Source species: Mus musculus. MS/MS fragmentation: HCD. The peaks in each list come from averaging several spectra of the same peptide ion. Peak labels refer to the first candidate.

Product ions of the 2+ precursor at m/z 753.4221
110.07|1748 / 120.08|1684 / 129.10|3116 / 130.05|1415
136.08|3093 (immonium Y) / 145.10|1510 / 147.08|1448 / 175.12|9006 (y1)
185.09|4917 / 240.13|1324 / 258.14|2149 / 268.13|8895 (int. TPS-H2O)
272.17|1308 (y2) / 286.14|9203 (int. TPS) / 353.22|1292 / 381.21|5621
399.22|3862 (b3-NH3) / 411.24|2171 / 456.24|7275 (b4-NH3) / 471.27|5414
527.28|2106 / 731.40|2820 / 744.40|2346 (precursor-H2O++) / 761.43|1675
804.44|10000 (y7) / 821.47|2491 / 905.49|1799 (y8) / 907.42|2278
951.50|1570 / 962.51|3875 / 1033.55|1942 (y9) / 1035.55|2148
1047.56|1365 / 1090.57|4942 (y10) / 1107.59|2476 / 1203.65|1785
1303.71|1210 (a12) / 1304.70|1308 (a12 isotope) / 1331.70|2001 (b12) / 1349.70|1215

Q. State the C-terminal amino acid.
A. R, arginine.

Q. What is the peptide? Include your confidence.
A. KMRGKTPSYGKPR - very strong

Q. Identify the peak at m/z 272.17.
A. The signal at m/z 272.17 corresponds to y2, namely the last 2 residues (PR), charge 1+.

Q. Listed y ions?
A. y1, y2, y7, y8, y9 and y10.

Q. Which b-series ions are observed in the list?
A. b12.